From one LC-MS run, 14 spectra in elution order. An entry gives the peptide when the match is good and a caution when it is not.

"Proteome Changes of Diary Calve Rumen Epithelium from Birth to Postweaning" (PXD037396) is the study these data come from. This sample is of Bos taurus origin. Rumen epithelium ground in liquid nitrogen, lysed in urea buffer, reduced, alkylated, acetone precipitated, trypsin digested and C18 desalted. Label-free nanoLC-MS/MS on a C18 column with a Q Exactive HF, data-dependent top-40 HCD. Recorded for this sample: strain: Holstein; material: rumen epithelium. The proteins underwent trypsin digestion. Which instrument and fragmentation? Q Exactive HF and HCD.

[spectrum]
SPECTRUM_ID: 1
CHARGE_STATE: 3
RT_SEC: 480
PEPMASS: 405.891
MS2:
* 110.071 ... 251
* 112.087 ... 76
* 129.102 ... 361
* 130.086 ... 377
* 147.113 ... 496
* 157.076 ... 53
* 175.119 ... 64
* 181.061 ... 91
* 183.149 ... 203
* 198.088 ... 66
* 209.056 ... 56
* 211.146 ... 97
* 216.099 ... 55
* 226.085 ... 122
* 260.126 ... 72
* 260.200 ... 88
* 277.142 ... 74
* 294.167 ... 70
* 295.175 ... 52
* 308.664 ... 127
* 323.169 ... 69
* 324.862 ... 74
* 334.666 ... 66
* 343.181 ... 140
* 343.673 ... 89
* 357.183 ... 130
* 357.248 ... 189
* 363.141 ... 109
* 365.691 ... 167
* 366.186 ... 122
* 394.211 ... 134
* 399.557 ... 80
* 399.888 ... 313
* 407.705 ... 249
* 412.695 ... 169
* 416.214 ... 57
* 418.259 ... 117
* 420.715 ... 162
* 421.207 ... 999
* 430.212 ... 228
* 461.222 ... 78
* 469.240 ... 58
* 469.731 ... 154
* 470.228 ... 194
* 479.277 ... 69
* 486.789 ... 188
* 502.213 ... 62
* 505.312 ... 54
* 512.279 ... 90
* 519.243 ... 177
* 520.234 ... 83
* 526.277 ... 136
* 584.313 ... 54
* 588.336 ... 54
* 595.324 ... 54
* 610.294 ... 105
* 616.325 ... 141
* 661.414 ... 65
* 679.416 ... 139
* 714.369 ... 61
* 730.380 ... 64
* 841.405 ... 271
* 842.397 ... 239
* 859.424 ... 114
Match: QN[Deamidated]HRPPQPLK (confidence 55%); or Q[Deamidated]NHRPPQPLK (confidence 45%)
The peaks do not settle the modification site.
Ions assigned (first sequence):
110.071	imm H
112.087	imm R-NH3
129.102	y_1-H2O
130.086	y_1-NH3
147.113	y_1
183.149	int(PL-CO)
211.146	int(PL)
216.099	a_2
226.085	b_2-H2O
260.126	b_4-H2O 2+
260.200	y_2
294.167	int(HR)
324.862	y_8 3+
357.183	b_6-H2O 2+
357.248	y_3
363.141	b_3-H2O
366.186	b_6 2+
399.888	precursor-H2O 3+
418.259	y_7 2+
421.207	b_7-H2O 2+
430.212	b_7 2+
469.731	b_8-H2O 2+
470.228	b_8-NH3 2+
479.277	int(RPPQ)
486.789	y_8 2+
519.243	b_4-H2O
520.234	b_4-NH3
526.277	b_9-H2O 2+
679.416	y_6
841.405	b_7-H2O
842.397	b_7-NH3
859.424	b_7

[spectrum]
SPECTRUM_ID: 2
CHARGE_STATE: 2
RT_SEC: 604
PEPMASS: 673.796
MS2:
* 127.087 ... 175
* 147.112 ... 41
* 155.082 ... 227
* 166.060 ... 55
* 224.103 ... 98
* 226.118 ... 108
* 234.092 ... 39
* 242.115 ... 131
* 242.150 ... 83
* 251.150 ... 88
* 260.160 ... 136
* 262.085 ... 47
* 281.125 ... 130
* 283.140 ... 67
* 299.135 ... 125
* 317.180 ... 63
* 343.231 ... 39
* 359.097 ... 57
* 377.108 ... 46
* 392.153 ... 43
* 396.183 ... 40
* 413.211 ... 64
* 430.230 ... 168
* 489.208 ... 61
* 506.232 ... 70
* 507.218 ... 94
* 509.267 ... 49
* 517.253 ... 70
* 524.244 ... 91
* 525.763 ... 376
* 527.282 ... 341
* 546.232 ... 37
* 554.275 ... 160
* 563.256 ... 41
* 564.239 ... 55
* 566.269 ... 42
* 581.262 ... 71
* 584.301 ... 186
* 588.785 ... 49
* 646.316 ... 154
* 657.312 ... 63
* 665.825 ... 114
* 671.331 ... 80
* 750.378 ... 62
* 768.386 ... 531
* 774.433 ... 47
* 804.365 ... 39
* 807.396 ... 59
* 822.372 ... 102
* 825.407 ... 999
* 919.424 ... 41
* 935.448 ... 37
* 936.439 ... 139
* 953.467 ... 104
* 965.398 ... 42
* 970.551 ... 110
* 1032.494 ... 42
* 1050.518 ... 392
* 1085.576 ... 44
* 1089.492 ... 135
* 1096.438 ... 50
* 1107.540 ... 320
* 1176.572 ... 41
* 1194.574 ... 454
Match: no confident match

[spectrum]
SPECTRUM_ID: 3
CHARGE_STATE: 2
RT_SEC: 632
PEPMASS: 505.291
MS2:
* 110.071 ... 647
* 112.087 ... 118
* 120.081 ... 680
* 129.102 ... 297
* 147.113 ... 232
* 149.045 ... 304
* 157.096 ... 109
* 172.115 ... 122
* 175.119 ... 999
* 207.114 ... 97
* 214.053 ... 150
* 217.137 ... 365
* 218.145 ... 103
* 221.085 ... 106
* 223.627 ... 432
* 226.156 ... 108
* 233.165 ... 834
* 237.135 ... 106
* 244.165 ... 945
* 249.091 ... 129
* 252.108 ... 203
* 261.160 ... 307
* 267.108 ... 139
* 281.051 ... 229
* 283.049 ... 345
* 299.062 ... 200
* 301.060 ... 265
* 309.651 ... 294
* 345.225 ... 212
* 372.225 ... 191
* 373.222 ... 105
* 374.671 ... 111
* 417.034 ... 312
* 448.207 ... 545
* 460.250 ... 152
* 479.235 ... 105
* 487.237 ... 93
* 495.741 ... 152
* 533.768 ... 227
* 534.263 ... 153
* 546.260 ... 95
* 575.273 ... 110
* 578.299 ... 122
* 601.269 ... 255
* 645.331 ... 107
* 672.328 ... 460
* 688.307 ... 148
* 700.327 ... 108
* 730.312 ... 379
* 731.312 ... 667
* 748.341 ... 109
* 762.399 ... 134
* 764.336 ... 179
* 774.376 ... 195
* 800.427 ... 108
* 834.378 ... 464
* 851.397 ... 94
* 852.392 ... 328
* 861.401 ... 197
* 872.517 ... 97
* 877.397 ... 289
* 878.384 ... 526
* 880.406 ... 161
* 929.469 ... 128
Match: HNVQVLTAK (confidence 60%)
Ions assigned:
110.071	imm H
129.102	y_1-H2O
147.113	y_1
252.108	b_2
479.235	b_4
578.299	b_5
872.517	y_8

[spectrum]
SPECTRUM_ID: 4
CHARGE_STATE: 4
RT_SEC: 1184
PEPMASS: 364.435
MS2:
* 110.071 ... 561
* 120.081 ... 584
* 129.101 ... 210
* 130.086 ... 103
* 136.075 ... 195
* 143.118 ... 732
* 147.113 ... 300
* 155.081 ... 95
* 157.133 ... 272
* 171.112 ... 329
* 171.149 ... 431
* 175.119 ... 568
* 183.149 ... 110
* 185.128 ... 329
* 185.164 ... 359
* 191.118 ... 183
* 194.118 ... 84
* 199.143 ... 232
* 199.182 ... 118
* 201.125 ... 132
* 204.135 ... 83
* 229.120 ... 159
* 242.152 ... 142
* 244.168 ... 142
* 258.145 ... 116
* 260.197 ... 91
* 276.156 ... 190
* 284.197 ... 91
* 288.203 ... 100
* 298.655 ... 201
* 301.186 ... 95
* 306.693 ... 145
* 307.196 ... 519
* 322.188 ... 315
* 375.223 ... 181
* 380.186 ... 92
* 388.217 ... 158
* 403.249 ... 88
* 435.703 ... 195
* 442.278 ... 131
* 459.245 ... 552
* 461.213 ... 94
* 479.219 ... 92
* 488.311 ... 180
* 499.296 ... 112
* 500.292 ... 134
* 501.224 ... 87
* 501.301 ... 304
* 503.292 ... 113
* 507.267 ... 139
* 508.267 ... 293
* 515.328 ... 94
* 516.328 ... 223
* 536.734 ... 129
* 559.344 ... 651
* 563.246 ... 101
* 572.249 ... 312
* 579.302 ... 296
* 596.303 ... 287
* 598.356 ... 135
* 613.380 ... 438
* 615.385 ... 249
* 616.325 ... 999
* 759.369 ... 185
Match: VVIADSE[Dehydrated]YHHFR (confidence 80%); or VVIADS[Dehydrated]EYHHFR (confidence 10%)
The peaks do not settle the modification site.
Organism: Bos taurus
Ions assigned (first sequence):
110.071	imm H
120.081	imm F
136.075	imm Y
171.149	a_2
175.119	y_1
199.143	b_2
284.197	int(VIA)
298.655	y_4 2+
322.188	y_2
380.186	y_5 2+
435.703	y_6 2+
459.245	y_3
479.219	y_7 2+
536.734	y_8 2+
563.246	y_9-H2O 2+
572.249	y_9 2+
596.303	y_4
759.369	y_5

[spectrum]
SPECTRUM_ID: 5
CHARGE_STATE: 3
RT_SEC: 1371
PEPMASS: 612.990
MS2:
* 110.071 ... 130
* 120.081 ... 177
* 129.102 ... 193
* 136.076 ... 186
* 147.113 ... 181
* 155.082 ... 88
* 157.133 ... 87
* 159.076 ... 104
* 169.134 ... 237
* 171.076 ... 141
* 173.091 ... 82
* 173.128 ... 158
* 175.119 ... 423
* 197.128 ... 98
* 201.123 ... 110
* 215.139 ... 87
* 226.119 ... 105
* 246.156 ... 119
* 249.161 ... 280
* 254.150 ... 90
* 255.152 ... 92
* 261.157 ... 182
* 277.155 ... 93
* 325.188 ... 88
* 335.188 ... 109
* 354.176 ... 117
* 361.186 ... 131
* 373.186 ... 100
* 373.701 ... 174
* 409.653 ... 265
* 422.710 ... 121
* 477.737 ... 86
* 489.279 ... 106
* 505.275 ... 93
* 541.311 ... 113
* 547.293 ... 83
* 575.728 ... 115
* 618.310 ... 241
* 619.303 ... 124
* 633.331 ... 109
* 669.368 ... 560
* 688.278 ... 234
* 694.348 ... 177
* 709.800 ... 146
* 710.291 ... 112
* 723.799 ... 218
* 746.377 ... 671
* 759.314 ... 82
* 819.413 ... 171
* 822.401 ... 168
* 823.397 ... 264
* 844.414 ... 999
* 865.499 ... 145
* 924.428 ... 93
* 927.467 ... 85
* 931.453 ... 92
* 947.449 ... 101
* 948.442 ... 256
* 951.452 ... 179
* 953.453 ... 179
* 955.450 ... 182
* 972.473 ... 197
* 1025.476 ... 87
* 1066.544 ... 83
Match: KPAPFQPVQPEESQVR (confidence 90%)
PTMs: none
Monoisotopic mass: 1835.9530 Da
Intensity explained: 33%
Cleavages seen: 7 of 15
Organism: Bos taurus
Order taken from the database: K1-F5, P7-V8, P10-E11, S13-V15
Ions assigned:
120.081	imm F
175.119	y_1
325.188	int(QPV)
335.188	b_6 2+
373.186	int(PFQ)
422.710	y_7 2+
477.737	y_8-H2O 2+
489.279	y_4
541.311	b_5
618.310	y_5
669.368	b_6
844.414	y_7
865.499	b_8
955.450	y_8-NH3
972.473	y_8

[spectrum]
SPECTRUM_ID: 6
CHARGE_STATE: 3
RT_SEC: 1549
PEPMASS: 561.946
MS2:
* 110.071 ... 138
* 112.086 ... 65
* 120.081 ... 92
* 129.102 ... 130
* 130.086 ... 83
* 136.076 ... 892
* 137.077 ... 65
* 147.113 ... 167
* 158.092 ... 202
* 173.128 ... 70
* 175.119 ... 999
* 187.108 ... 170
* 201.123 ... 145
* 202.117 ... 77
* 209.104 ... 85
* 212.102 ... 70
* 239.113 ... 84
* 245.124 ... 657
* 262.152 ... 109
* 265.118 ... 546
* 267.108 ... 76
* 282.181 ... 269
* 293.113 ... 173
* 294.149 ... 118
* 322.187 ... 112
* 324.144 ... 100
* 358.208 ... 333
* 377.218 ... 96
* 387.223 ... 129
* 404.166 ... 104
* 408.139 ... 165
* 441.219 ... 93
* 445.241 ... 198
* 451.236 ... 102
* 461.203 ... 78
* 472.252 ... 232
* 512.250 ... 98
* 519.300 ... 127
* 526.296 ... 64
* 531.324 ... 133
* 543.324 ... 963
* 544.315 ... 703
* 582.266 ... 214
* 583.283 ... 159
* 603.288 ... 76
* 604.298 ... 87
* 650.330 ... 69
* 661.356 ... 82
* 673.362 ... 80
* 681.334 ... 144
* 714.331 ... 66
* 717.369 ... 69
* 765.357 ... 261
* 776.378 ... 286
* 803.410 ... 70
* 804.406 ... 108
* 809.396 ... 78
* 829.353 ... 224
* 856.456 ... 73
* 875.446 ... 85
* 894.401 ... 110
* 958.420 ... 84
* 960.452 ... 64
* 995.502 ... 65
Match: AHLMEVQVN[Deamidated]GGTVAEK (confidence 90%)
PTMs: deamidation on N9
Monoisotopic mass: 1682.8298 Da
Intensity explained: 14%
Cleavages seen: 8 of 15
Organism: Bos taurus
Order taken from the database: A1-H2, M4-E5, G10-E15
Ions assigned:
110.071	imm H
129.102	y_1-H2O
130.086	y_1-NH3
147.113	y_1
209.104	b_2
322.187	b_3
512.250	b_9 2+
582.266	b_5
661.356	y_7
681.334	b_6
776.378	y_8
809.396	b_7
875.446	y_9

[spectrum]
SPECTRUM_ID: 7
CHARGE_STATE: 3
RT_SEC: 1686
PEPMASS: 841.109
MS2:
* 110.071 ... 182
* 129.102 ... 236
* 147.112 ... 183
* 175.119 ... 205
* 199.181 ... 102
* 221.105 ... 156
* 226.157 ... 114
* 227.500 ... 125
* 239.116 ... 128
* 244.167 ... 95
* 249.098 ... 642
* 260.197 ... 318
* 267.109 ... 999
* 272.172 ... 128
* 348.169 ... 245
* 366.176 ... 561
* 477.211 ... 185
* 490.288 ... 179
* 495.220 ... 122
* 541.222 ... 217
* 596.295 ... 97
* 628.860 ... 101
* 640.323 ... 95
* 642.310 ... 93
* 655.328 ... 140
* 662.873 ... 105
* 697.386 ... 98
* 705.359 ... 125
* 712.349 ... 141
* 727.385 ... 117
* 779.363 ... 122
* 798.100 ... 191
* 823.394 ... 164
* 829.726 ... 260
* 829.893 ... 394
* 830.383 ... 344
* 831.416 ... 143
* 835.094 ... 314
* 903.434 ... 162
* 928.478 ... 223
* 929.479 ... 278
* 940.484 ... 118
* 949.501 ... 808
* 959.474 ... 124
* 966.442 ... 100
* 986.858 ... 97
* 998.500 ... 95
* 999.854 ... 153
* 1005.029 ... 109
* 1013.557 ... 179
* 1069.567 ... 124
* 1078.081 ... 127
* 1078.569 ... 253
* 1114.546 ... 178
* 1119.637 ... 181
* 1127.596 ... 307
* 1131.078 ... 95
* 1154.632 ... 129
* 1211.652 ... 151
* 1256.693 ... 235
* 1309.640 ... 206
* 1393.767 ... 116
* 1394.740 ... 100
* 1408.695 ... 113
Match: EHVEKPGNVHHHFQQLLTELK selected as M+1 (confidence 99%)
PTMs: none
Monoisotopic mass: 2519.3033 Da
Intensity explained: 61%
Cleavages seen: 11 of 20
Order taken from the database: E1-H2, P6-H10, F13-L16, T18-E19
Ions assigned:
110.071	imm H
129.102	y_1-H2O
147.112	y_1
239.116	a_2
249.098	b_2-H2O
260.197	y_2
267.109	b_2
348.169	b_3-H2O
366.176	b_3
477.211	b_4-H2O
490.288	y_4
495.220	b_4
628.860	y_10 2+
642.310	int(PGNVHH)
697.386	y_11 2+
829.893	b_14-H2O 2+
830.383	b_14-NH3 2+
835.094	precursor-NH3 3+
940.484	y_16-H2O 2+
949.501	y_16 2+
959.474	b_16 2+
1005.029	y_17-NH3 2+
1013.557	y_17 2+
1069.567	y_18-NH3 2+
1078.081	y_18 2+
1119.637	y_9
1127.596	y_19 2+
1131.078	b_19 2+
1256.693	y_10
1393.767	y_11

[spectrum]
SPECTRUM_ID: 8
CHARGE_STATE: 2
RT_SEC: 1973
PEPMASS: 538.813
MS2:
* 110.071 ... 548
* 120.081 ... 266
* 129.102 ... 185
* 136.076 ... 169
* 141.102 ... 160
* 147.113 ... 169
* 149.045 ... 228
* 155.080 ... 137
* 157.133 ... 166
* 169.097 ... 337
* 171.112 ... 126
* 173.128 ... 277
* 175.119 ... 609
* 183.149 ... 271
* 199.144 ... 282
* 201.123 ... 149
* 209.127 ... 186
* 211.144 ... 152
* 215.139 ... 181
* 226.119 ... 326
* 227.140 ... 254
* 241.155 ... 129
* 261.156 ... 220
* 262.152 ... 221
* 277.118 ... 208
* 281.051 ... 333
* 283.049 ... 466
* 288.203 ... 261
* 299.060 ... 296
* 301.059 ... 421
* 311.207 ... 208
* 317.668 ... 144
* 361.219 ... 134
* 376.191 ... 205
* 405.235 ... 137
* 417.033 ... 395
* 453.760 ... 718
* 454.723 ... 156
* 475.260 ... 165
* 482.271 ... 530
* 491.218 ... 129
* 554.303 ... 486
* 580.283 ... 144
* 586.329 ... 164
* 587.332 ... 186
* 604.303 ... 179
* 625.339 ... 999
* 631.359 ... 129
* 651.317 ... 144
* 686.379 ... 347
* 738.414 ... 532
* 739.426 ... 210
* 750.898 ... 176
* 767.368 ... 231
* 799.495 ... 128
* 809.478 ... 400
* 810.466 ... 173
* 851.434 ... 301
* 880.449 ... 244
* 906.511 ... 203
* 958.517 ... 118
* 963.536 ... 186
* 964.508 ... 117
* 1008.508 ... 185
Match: LGPALAHELR (confidence 99%)
PTMs: none
Monoisotopic mass: 1075.6138 Da
Intensity explained: 31%
Cleavages seen: 7 of 9
Organism: Bos taurus
Order taken from the database: A4-L5, H7-E8
Ions assigned:
110.071	imm H
171.112	b_2
175.119	y_1
226.119	int(GPA)
288.203	y_2
405.235	y_7 2+
453.760	y_8 2+
482.271	y_9 2+
554.303	y_4
625.339	y_5
906.511	y_8
963.536	y_9

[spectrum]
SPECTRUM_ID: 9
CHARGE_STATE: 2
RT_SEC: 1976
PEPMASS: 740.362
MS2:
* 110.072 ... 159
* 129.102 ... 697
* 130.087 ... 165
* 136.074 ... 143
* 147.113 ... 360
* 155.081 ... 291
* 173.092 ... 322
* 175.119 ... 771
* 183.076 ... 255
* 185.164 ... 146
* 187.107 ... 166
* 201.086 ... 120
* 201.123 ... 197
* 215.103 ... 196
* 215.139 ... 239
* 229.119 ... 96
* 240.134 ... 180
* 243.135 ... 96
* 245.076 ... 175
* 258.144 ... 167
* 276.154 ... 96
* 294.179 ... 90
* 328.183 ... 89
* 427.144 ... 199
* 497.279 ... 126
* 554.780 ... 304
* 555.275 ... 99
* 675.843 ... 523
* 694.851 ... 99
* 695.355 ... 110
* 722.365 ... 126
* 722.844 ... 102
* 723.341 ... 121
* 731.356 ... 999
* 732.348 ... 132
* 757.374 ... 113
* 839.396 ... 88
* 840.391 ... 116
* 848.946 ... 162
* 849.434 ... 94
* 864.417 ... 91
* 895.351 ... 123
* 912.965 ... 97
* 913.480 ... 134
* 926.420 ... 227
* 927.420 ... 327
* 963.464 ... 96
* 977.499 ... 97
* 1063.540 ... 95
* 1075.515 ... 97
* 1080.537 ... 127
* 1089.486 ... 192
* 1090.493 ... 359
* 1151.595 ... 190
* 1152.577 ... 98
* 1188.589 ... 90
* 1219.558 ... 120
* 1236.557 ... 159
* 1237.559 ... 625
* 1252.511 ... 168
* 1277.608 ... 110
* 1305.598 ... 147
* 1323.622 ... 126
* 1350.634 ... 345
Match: EKFFERFYGEK (confidence 40%)
Ions assigned:
129.102	y_1-H2O
130.087	y_1-NH3
136.074	imm Y
147.113	y_1
240.134	b_2-H2O
258.144	b_2
276.154	y_2
675.843	y_10 2+
731.356	precursor-H2O 2+
1075.515	y_8

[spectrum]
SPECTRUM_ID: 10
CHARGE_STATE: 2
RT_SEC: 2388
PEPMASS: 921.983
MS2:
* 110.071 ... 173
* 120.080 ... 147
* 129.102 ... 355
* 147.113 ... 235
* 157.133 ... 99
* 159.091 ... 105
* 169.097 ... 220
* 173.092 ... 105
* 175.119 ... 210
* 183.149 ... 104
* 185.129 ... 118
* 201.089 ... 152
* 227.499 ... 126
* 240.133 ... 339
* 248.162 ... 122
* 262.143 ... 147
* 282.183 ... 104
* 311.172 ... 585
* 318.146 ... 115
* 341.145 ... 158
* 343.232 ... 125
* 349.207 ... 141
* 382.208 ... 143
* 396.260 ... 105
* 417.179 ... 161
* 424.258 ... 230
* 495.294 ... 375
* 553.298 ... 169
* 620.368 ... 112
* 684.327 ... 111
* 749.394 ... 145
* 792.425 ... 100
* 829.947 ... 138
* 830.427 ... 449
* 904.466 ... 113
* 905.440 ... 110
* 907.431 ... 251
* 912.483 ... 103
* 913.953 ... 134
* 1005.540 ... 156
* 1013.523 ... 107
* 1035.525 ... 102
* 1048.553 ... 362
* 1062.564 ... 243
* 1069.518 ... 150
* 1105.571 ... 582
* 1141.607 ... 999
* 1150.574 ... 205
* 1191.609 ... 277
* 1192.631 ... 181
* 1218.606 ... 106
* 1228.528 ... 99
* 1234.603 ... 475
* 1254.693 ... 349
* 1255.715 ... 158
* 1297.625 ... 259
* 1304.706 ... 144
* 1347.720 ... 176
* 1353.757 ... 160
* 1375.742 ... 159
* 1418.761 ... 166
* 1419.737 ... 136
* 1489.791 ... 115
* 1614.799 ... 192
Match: GDSVMVLPTIPEEEAKK (confidence 85%)
PTMs: none
Monoisotopic mass: 1841.9445 Da
Intensity explained: 24%
Cleavages seen: 6 of 16
Organism: Bos taurus
Order taken from the database: G1-S3, V4-M5, P8-I10, P11-K16
Ions assigned:
129.102	y_1-H2O
147.113	y_1
318.146	int(SVM)
341.145	b_4-H2O
684.327	b_7-H2O
792.425	y_14 2+
830.427	y_7
1013.523	b_10
1141.607	y_10
1254.693	y_11
1353.757	y_12

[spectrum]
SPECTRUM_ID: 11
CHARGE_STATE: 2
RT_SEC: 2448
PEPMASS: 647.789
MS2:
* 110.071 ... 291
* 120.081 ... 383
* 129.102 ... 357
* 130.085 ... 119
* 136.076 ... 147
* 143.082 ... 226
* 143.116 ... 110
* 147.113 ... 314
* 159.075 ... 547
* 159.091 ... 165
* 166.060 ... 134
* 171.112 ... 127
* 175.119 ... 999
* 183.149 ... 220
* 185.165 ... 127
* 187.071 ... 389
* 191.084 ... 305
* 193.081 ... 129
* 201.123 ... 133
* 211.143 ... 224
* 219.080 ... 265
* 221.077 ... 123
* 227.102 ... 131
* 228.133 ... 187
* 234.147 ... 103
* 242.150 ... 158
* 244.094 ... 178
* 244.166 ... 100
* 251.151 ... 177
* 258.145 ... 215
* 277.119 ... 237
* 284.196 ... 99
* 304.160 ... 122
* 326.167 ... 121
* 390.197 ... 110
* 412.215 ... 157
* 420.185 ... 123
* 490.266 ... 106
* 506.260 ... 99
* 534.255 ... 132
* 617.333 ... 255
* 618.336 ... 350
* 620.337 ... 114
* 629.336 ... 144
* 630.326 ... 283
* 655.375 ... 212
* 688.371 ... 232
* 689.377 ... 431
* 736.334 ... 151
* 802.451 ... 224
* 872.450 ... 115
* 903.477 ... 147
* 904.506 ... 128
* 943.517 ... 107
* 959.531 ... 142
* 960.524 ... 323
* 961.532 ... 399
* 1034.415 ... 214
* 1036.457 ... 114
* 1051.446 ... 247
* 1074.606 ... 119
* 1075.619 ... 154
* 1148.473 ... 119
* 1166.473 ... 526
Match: KDAEDWFFSK + a sodium ion in place of a proton (+21.982 Da) (site open) (confidence 40%)
Ions assigned:
120.081	imm F
129.102	y_1-H2O
130.085	y_1-NH3
147.113	y_1
159.091	imm W
227.102	b_2-NH3
234.147	y_2
1034.415	y_8-NH3
1051.446	y_8
1148.473	b_9
1166.473	y_9

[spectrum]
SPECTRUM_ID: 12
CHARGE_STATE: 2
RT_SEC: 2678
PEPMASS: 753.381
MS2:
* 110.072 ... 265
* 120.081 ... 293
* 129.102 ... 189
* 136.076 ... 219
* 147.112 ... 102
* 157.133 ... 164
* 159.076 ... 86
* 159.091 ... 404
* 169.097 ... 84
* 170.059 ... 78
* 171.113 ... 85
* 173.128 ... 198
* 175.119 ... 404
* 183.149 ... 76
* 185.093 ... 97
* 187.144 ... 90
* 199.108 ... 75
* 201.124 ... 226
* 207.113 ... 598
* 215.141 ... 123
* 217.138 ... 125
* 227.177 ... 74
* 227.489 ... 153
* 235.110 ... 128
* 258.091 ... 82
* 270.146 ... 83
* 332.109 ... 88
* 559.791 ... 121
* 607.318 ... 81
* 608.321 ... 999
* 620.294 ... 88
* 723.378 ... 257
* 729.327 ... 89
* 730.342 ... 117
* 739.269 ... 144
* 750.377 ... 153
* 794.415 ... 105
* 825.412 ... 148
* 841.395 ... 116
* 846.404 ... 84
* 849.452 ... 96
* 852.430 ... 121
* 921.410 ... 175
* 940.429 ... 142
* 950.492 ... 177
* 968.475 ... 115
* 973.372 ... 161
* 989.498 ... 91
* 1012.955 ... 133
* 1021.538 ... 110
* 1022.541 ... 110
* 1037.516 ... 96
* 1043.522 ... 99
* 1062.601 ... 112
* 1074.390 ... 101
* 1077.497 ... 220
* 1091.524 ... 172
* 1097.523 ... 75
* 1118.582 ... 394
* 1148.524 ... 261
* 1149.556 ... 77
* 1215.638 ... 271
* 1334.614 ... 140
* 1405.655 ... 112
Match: SAMPPATVEAFVER selected as M+1 (confidence 99%)
PTMs: none
Monoisotopic mass: 1503.7392 Da
Intensity explained: 31%
Cleavages seen: 8 of 13
Organism: Bos taurus
Order taken from the database: S1-A2, E9-E13
Ions assigned:
120.081	imm F
159.076	b_2
175.119	y_1
270.146	int(PAT)
559.791	y_10 2+
608.321	y_11 2+
750.377	y_6
849.452	y_7
950.492	y_8
1021.538	y_9
1022.541	y_9 M+1
1118.582	y_10
1215.638	y_11

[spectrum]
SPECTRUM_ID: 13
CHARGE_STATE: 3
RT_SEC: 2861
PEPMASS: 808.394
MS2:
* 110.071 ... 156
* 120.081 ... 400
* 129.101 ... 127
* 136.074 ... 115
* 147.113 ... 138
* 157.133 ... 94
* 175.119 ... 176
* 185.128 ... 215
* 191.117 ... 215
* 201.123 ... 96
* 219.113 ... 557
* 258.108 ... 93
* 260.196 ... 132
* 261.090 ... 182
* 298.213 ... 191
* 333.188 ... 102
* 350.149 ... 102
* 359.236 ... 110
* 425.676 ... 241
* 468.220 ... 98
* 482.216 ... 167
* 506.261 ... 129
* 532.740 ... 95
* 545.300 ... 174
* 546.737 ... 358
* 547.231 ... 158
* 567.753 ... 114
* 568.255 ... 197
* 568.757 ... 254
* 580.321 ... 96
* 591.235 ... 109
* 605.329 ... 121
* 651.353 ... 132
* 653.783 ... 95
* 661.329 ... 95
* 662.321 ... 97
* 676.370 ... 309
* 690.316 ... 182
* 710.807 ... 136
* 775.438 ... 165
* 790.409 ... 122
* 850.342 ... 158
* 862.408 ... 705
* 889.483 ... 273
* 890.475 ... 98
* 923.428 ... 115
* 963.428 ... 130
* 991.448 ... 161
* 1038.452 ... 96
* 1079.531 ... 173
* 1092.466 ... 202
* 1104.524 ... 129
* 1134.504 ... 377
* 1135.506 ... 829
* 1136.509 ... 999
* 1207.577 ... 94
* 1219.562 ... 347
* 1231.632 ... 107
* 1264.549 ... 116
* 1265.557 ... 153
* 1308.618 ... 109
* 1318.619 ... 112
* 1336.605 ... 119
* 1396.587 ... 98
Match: AGGMHHVC[Carbamidomethyl]IEVDNINVAVMDLK selected as M+1 (confidence 99%)
PTMs: carbamidomethylation on C8
Monoisotopic mass: 2421.1603 Da
Intensity explained: 28%
Cleavages seen: 15 of 21
Organism: Bos taurus
Order taken from the database: A1-H6, M19-D20
Ions assigned:
110.071	imm H
129.101	y_1-H2O
147.113	y_1
260.196	y_2
425.676	b_8 2+
482.216	b_9 2+
506.261	y_4
546.737	b_10 2+
591.235	b_6
605.329	y_5
653.783	b_12 2+
662.321	a_7
676.370	y_6
690.316	b_7
710.807	b_13 2+
775.438	y_7
850.342	b_8
889.483	y_8
963.428	b_9
1092.466	b_10
1231.632	y_11

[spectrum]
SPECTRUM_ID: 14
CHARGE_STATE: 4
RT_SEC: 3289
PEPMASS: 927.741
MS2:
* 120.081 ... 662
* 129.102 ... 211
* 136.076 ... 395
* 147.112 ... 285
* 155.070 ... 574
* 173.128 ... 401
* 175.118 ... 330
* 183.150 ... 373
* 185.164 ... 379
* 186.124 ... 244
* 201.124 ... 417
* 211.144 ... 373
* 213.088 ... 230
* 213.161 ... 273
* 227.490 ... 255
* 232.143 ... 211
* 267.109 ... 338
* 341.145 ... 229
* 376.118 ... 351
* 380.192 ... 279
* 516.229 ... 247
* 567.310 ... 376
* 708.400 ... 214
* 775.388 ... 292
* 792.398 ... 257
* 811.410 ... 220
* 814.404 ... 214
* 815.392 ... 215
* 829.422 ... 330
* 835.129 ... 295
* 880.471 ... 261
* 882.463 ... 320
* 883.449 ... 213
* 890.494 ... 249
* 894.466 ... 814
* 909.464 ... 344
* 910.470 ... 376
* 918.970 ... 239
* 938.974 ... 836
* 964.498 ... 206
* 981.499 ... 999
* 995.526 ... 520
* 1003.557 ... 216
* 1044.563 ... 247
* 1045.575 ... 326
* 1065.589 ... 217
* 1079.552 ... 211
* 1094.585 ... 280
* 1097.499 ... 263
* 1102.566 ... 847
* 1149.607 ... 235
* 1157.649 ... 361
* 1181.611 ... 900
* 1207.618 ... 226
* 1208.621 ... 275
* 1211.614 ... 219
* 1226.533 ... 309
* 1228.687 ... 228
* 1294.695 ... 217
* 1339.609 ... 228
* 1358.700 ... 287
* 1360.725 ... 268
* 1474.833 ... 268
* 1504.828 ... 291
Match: HVGDLGNVTADKN[Deamidated]GVAIVDIVDPLISLSGEYSIIGR (confidence 80%)
Ions assigned:
136.076	imm Y
175.118	y_1
232.143	y_2
708.400	y_6
775.388	b_16 2+
792.398	b_8
894.466	y_8
938.974	b_19 2+
964.498	b_10
981.499	y_9
995.526	b_20 2+
1094.585	y_10
1102.566	b_22 2+
1181.611	y_11
1207.618	b_12
1208.621	b_12 M+1
1294.695	y_12
1504.828	y_14